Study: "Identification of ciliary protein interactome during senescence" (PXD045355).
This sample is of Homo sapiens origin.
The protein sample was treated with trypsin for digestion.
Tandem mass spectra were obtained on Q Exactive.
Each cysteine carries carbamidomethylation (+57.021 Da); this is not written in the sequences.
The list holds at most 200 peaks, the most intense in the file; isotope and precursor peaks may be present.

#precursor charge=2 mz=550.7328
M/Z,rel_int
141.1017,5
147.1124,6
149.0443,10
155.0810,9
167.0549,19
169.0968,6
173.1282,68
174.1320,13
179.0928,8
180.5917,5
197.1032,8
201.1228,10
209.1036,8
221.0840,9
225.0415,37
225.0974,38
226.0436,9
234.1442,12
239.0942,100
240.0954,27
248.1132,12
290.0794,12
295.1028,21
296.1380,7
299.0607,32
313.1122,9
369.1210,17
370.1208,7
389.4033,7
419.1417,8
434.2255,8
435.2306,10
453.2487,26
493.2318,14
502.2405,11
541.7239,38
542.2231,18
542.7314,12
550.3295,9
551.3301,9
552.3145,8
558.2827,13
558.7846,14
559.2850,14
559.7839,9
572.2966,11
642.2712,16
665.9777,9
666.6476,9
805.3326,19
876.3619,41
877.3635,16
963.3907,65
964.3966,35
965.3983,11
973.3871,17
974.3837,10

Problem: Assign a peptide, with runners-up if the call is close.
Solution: HSAYSYCGR [99%]

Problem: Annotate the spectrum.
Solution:
197.1032: a2
225.0974: b2
296.1380: b3
541.7239: parent-18(2+)
542.2231: parent-18(2+) 13C
642.2712: y5
805.3326: y6
876.3619: y7
877.3635: y7 13C
963.3907: y8
964.3966: y8 13C
965.3983: y8 13C2

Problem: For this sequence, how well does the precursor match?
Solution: Taking 550.7325 as the calculated m/z, the error equals +0.5 ppm.

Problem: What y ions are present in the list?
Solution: y5, y6, y7 and y8.

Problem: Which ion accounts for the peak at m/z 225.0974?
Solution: m/z 225.0974 corresponds to b2, i.e. the first 2 residues (HS), charge 1+.

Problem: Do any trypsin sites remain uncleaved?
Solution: None were missed.